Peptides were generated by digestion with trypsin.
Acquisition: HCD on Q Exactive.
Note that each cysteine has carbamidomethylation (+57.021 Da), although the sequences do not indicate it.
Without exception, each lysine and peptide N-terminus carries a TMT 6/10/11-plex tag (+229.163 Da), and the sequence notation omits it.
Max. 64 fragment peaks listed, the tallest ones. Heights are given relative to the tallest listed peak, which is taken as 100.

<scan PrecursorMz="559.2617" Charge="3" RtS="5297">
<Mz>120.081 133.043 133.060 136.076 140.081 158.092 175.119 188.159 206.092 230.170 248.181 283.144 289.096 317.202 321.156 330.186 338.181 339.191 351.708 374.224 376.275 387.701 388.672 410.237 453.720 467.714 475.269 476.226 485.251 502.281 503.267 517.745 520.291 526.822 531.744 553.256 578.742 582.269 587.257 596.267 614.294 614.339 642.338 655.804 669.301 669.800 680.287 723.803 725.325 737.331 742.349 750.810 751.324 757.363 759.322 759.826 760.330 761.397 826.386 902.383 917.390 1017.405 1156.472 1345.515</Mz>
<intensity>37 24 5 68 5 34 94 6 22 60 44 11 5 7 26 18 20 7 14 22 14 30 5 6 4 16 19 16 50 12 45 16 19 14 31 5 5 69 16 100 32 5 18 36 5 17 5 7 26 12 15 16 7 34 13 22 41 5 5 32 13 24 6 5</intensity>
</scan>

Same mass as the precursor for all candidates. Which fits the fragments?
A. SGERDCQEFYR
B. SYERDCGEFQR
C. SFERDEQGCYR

The answer is A. Count of matched b and y ions: 19 for A, 4 for B and 6 for C.

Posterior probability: 0.99
Peaks accounted for: 120.08 (immonium F); 133.04 (immonium C(cam)); 136.08 (immonium Y); 158.09 (y1-NH3); 175.12 (y1); 230.17 (whole tag); 289.10 (int CQ); 317.20 (b1); 321.16 (y2-NH3); 330.19 (b4++); 338.18 (y2); 374.22 (b2); 387.70 (b5++); 467.71 (b6++); 475.27 (a3); 485.25 (y3); 503.27 (b3); 531.74 (b7++); 553.26 (precursor-H2O+++); 578.74 (y8-NH3++); 587.26 (y8++); 596.27 (b8++); 614.29 (y4); 642.34 (b4-NH3); 669.80 (b9++); 680.29 (y10++); 725.33 (y5-NH3); 742.35 (y5); 751.32 (b10++); 757.36 (b5-NH3); 902.38 (y6); 917.39 (b6-NH3); 1017.41 (y7); 1156.47 (y8-NH3)